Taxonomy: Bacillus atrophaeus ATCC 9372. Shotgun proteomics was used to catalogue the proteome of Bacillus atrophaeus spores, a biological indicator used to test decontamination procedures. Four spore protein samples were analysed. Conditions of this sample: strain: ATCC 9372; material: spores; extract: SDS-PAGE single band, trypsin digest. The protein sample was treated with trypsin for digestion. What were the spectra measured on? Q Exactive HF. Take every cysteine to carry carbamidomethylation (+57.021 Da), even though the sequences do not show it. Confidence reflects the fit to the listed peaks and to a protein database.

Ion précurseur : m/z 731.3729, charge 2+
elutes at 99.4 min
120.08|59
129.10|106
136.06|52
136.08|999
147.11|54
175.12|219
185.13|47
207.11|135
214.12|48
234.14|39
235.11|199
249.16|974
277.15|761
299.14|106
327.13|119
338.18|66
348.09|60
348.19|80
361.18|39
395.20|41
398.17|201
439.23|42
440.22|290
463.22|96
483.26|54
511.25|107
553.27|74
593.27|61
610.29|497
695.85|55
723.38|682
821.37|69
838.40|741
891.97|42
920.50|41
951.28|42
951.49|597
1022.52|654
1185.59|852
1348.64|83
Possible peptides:
1. IYYALDLGNTYR (0.99)
PTMs: none; Molecular formula: C68H100N16O20; Monoisotopic mass: 1460.7300 Da; Backbone bonds with an ion: 11 of 11; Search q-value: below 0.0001; From protein: UPF0354 protein BATR1942_12720 (BATR1942_12720, A0ABN3ZEP5); Protein positions: 120-131
What each peak is:
m/z 175.12: y1
m/z 338.18: y2
m/z 439.23: y3
m/z 553.27: y4
m/z 610.29: y5
m/z 723.38: y6
m/z 838.40: y7
m/z 951.49: y8
m/z 1022.52: y9
m/z 1185.59: y10
m/z 1348.64: y11
m/z 277.15: b2
m/z 440.22: b3
m/z 511.25: b4
m/z 593.27: y5-NH3
m/z 821.37: y7-NH3
m/z 249.16: a2
m/z 483.26: a4
m/z 185.13: int AL
m/z 207.11: int YA-CO
m/z 235.11: int YA
m/z 299.14: int YY-CO
m/z 327.13: int YY
m/z 348.19: int YAL
m/z 398.17: int YYA
m/z 463.22: int YALD
m/z 136.08: imm Y